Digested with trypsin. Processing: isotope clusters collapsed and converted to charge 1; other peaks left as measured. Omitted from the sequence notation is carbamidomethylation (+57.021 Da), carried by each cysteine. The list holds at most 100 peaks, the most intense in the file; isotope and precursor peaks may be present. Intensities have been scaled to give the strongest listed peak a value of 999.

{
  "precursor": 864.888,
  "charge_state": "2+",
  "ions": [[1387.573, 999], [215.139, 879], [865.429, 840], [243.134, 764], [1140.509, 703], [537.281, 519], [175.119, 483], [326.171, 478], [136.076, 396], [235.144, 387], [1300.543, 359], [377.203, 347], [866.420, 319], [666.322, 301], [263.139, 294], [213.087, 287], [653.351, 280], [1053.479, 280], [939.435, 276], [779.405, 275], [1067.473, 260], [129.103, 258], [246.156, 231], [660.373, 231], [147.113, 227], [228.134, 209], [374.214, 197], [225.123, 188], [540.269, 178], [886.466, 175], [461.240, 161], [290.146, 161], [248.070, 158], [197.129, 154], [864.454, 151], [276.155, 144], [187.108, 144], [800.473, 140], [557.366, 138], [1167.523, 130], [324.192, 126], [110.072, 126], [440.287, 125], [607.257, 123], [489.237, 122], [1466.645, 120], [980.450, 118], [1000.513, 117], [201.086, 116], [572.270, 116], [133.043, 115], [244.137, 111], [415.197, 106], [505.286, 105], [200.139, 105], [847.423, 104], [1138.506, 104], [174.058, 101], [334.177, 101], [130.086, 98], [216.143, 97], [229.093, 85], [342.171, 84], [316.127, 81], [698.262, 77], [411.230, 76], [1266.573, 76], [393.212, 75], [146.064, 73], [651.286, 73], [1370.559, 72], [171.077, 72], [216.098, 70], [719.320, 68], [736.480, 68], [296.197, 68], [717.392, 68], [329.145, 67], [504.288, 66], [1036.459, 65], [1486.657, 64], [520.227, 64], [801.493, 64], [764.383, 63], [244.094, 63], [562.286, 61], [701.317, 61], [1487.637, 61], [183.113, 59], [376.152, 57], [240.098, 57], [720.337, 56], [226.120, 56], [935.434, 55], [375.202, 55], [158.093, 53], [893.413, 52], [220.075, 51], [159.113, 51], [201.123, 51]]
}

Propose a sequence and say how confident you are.
ELVSCSNCLEYQAR
Match confidence: 0.99
Alternatives: none found

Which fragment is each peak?
y11 1387.573
a2 215.139
b2 243.134
y9 1140.509
y4 537.281
y1 175.119
Y immonium 136.076
y10 1300.543
y5 666.322
y8 1053.479
y7 939.435
y6 779.405
y2 246.156
y3 374.214
b2-H2O 225.123
internal-SC 248.070
internal-VS 187.108
b3-H2O 324.192
C(cam) immonium 133.043
b2 M+1 244.137
a2 M+1 216.143
y11-NH3 1370.559
y8-NH3 1036.459
y1-NH3 158.093
internal-SC-CO 220.075
internal-VS-CO 159.113